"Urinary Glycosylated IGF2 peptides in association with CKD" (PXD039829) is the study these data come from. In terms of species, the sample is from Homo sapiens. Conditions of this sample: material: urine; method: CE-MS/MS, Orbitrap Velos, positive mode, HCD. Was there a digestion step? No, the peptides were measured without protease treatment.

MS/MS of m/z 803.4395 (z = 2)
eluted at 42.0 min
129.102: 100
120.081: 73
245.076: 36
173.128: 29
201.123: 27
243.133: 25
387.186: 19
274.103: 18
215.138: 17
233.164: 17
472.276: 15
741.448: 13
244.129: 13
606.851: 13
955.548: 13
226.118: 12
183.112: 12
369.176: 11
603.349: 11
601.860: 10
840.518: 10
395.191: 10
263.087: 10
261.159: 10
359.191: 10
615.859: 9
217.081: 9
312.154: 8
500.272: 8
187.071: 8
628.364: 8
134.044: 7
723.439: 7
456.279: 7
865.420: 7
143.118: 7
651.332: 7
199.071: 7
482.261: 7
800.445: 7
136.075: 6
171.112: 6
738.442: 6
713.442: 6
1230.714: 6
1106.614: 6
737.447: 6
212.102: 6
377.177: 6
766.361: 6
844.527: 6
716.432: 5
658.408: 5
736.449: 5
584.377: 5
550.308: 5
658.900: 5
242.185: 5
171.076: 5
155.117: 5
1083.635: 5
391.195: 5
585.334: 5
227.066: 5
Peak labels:
120.081: immonium F
134.044: y(1)
143.118: internal GL-CO
171.112: internal GL
173.128: a(2)
183.112: b(2)-H2O
187.071: internal EG
199.071: internal SE-H2O
201.123: b(2)
215.138: internal LE-CO
217.081: internal SE
233.164: internal FL-CO
242.185: internal LK
243.133: internal LE
244.129: internal DK
245.076: y(2)-H2O
261.159: internal FL
263.087: y(2)
274.103: internal SEG
312.154: b(3)-H2O
359.191: a(4)
369.176: b(4)-H2O
387.186: b(4)
391.195: internal DKF
456.279: internal KLVD
472.276: a(5)
482.261: b(5)-H2O
500.272: b(5)
606.851: b(11)-H2O(2+)
615.859: b(11)(2+)
628.364: b(6)
651.332: y(5)
723.439: b(7)-H2O
741.448: b(7)
766.361: y(6)
840.518: b(8)
865.420: y(7)
955.548: b(9)
1083.635: b(10)
1106.614: y(9)
1230.714: b(11)
Sequence: LSEGLKLVDKFLED (0.99)
PTMs: none | Matched intensity: 69%